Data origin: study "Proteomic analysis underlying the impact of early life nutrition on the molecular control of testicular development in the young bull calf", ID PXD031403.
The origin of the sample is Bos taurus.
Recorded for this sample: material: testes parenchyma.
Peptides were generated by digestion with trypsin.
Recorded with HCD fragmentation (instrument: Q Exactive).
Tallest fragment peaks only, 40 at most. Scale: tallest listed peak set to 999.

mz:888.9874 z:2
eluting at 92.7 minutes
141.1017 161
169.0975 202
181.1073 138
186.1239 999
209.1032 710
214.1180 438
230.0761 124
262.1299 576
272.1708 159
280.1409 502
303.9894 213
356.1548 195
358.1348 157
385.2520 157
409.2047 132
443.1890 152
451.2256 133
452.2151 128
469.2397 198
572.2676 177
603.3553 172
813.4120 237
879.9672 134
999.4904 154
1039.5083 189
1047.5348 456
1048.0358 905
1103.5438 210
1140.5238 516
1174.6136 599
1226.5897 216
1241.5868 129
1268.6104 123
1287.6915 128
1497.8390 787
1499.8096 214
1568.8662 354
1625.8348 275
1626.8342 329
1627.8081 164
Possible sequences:
- HAAPILPITEFSDIPR - strong, 90%
Molecular formula: C82H129N21O23 | Theoretical neutral mass: 1775.9570 Da | Error: +1.8 ppm | Explained intensity: 37% | Cleavages seen: 6 of 15 | Protein: Thymopoietin (TMPO, F1MCA8) | Position in protein: 502-517 | Observed mass: 1775.960 Da | Order not fixed by the main ion series: H1-A2, P4-I5, P7-D13, P15-R16
Assigned peaks: a2 (181.1073); b2 (209.1032); b3-H2O (262.1299); y2 (272.1708); b3 (280.1409); y3 (385.2520); b6 (603.3553); prec-H2O++ (879.9672); y10 (1174.6136); y11 (1287.6915); y13 (1497.8390); y14 (1568.8662)